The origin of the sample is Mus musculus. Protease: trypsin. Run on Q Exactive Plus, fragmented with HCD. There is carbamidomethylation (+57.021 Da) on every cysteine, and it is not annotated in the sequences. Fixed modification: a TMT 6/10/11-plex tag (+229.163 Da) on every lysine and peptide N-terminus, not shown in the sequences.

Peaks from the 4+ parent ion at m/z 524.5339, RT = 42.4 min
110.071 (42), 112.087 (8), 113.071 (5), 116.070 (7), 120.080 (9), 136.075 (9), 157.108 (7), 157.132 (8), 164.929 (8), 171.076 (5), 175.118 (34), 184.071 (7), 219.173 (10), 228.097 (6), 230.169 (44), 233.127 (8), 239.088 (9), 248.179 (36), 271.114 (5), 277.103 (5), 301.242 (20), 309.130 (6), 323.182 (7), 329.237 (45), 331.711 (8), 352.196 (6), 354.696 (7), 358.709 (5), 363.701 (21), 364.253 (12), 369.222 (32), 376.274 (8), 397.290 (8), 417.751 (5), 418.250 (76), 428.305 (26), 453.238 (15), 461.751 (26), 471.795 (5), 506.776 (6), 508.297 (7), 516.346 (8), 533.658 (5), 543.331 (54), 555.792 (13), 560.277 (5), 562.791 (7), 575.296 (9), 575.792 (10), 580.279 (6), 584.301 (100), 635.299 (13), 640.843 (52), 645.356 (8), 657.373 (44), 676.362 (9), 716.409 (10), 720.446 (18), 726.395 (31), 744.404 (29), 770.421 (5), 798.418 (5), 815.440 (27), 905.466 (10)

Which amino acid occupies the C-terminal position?
The residue is arginine (R).

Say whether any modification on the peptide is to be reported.
None to report.

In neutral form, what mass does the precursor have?
First m/z − 1.00728, then × 4: 2094.106 Da.

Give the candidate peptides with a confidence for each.
VVDNSALGSTPYHRPPR
Conf.: 99%
Could also be: none close

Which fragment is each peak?
imm(H) 110.071
imm(R-NH3) 112.087
imm(Y) 136.075
y1-H2O 157.108
y1 175.118
intact tag 230.169
a1 301.242
y5-NH3^2 323.182
b1 329.237
y3-NH3 352.196
y3 369.222
b2 428.305
y7-NH3^2 453.238
y7^2 461.751
y4-NH3 508.297
b3 543.331
y9^2 555.792
y10-H2O^2 575.296
y10-NH3^2 575.792
y10^2 584.301
y11^2 640.843
y5-NH3 645.356
b4 657.373
y12^2 676.362
a5 716.409
b5-H2O 726.395
b5 744.404
b6-NH3 798.418
b6 815.440
y7-NH3 905.466

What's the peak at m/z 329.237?
The peak at m/z 329.237 comes from b1, that is, the first residue (V), charge 1+.

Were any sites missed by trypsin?
No site was missed.